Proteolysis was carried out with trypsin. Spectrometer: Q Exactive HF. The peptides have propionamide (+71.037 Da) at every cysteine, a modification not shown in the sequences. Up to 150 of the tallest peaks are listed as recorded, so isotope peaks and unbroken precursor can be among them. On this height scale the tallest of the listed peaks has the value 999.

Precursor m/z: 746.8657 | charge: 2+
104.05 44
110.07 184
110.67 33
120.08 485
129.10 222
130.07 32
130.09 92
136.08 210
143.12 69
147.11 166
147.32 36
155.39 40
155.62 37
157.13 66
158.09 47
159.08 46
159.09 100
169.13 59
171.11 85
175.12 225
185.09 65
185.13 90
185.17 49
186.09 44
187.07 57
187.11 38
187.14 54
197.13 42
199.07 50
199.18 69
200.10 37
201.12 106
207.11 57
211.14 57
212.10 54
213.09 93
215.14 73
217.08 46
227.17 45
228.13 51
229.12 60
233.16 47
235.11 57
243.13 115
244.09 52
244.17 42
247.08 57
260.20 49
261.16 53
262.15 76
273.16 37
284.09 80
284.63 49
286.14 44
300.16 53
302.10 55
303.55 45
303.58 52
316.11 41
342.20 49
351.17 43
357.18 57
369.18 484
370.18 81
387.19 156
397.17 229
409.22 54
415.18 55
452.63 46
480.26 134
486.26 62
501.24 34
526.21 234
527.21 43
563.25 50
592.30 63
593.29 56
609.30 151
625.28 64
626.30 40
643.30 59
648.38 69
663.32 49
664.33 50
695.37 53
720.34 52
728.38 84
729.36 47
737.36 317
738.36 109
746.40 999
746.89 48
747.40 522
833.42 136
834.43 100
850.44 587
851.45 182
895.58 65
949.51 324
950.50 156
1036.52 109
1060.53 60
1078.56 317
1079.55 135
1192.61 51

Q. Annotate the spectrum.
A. y1 = 175.12; y2 = 262.15; y3 = 409.22; y4 = 480.26; y5 = 609.30; y6 = 737.36; y6^2 = 369.18; y7 = 850.44; y8 = 949.51; y9 = 1078.56; b3 = 302.10; b4 = 415.18; b6 = 643.30; y1-NH3 = 158.09; y6-NH3 = 720.34; y7-NH3 = 833.42; y9-H2O = 1060.53; b3-H2O = 284.09; b4-H2O = 397.17; b5-H2O = 526.21; b6-H2O = 625.28; a2 = 217.08; a4 = 387.19; GI-CO internal = 143.12; GI internal = 171.11; EV-CO internal = 201.12; FS-CO internal = 207.11; IE-CO internal = 215.14; EV internal = 229.12; FS internal = 235.11; IE internal = 243.13; N(+0.98)GI internal = 286.14; GIE internal = 300.16; IEV internal = 342.20; imm(F) = 120.08; b5-H2O iso1 = 527.21; y6 iso1 = 738.36; y7-NH3 iso1 = 834.43; y7 iso1 = 851.45

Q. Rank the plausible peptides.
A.
1) EN(+0.98)GIEVLQEAFSR	95%